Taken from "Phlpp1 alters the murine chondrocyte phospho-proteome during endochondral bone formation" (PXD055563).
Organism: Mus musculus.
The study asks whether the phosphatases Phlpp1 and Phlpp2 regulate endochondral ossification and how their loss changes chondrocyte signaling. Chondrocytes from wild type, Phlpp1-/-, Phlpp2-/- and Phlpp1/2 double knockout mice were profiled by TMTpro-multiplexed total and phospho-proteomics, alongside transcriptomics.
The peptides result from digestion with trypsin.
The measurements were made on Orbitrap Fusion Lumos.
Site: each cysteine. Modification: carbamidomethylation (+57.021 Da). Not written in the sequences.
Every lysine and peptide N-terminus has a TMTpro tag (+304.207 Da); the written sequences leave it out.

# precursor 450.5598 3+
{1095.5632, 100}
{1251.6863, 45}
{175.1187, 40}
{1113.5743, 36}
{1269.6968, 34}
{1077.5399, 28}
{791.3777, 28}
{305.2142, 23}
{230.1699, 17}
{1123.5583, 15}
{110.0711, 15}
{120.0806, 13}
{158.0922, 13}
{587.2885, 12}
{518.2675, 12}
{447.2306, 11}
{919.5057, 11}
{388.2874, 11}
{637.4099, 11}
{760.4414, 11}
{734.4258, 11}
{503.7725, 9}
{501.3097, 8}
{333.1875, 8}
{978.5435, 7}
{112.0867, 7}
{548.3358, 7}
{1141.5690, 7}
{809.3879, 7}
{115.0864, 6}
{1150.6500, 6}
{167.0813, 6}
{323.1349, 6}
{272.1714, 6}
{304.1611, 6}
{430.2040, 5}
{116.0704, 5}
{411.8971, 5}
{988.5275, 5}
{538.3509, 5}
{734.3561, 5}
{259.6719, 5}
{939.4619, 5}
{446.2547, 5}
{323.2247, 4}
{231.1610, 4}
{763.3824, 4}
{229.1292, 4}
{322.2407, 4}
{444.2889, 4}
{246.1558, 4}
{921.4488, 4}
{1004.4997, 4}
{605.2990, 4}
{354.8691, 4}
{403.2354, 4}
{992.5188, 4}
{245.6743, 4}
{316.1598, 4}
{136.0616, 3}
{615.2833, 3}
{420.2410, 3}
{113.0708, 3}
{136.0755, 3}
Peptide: RGFS[Phospho]ANSAR - almost certain
Modified residues: phosphorylation on S4; Molecular formula: C47[13C]7H90N17[15N]2O19P; Precursor error: +0.2 ppm; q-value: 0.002; Neutral mass: 1348.658 Da; Residues the ladder does not order: F3-S4
Peak assignments:
175.1187  y1
791.3777  y8-H3PO4
305.2142  tag ion
120.0806  imm F
158.0922  y1-NH3
587.2885  y6-H3PO4
518.2675  y5
447.2306  y4
919.5057  b6-H3PO4
637.4099  a3
734.4258  b4-H3PO4
503.7725  b7-H3PO4++
501.3097  b2-NH3
333.1875  y3
112.0867  imm R-NH3
430.2040  y4-NH3
734.3561  y7-H3PO4
259.6719  b2++
231.1610  b1++
229.1292  y2-NH3
246.1558  y2
403.2354  b5-H3PO4++
316.1598  y3-NH3